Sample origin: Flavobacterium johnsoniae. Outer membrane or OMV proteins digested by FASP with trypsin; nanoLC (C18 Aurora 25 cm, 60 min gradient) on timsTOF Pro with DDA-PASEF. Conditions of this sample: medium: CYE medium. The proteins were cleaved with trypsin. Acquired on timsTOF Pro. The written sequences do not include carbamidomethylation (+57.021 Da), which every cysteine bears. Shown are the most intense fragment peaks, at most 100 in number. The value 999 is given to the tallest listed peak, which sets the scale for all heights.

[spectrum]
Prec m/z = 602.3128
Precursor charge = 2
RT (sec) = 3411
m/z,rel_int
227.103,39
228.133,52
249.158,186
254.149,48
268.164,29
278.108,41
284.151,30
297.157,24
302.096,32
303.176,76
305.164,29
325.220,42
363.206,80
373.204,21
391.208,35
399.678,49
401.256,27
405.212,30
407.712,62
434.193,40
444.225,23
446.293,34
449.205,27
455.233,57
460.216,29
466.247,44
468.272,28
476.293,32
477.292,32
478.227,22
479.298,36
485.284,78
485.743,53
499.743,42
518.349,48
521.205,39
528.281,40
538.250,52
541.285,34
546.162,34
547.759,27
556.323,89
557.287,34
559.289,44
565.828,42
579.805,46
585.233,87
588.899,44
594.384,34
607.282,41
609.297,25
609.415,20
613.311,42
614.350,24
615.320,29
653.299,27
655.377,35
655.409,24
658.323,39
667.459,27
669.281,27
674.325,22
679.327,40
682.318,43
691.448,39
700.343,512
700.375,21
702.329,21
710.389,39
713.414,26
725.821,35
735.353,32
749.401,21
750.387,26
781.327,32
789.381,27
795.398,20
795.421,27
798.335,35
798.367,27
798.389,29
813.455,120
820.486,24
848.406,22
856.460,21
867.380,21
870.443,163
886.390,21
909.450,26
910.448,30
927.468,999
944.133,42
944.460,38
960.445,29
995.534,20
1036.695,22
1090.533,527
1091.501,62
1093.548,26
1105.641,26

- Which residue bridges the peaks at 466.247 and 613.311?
  The spacing of 147.064 matches phenylalanine (F), whose residue mass is 147.068.

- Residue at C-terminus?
  Arginine, R.

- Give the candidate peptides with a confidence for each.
  IYGGLSFYQR (prob. 0.99)

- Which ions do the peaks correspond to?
  303.176 -> y2, 466.247 -> y3, 613.311 -> y4, 700.343 -> y5, 870.443 -> y7, 927.468 -> y8, 1090.533 -> y9, 795.421 -> y6-H2O, 909.450 -> y8-H2O, 910.448 -> y8-NH3, 455.233 -> y8-H2O++, 249.158 -> a2, 228.133 -> int. GGL, 405.212 -> int. GLSF

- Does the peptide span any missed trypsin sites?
  None present.

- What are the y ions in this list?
  y2, y3, y4, y5, y7, y8 and y9.

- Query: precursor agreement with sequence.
  m/z calculated: 602.3115. Resulting error: +2.2 ppm.

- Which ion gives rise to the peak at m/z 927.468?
  m/z 927.468: y8, the last 8 residues (GGLSFYQR), charge 1+.